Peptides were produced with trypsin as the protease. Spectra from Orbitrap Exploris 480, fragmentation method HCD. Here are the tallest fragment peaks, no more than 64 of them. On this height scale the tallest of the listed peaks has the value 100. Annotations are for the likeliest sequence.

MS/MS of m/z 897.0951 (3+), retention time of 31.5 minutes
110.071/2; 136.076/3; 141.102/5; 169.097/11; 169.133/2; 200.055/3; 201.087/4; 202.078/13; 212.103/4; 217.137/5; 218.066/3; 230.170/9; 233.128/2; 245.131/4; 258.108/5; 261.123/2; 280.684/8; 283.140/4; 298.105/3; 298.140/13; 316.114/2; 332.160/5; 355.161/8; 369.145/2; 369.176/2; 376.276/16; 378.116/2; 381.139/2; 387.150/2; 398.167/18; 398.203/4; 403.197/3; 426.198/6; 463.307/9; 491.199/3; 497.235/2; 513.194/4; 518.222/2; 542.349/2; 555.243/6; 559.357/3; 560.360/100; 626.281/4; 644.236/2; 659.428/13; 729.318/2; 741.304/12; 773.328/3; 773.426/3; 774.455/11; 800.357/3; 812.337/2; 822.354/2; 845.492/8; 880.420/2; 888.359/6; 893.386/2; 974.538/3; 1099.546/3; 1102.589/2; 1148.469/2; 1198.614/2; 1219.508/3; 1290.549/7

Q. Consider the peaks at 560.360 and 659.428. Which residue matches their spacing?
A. A difference of 99.068 is observed; it matches valine (V), residue mass 99.068.

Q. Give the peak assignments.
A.
376.28,y1
463.31,y2
560.36,y3
280.68,y3^2+
659.43,y4
774.46,y5
845.49,y6
974.54,y7
1102.59,y9
245.13,b2
491.20,b4
773.33,b7
888.36,b8
1148.47,b10
1219.51,b11
1290.55,b12
542.35,y3-18
217.14,a2
141.10,int(AP-28)
169.10,int(AP)
201.09,int(AE)
212.10,int(PN)
233.13,int(PY-28)
258.11,int(AEG)
261.12,int(PY)
283.14,int(PNA)
298.11,int(EAD-18)
298.14,int(PAE)
316.11,int(EAD)
332.16,int(PYA)
355.16,int(PAEG)
369.18,int(APAE)
378.12,int(MMD)
387.15,int(EGAE)
398.17,int(DPNA)
403.20,int(PYAA)
426.20,int(PAEGA)
555.24,int(PAEGAE)
136.08,Y immonium
230.17,cleaved tag

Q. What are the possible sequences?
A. LMMDPNADPYAAPAEGAEADVPSK[TMT6plex], 0.99

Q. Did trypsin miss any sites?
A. None.

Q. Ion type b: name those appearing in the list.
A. b2, b4, b7, b8, b10, b11 and b12.

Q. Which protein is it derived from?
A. (Fe-S)-binding protein (EU348_13325, A0A411DP28, Chryseobacterium indologenes), residues 271 to 294.

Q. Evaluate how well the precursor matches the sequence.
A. We calculate m/z 897.0944, so the error is +0.8 ppm.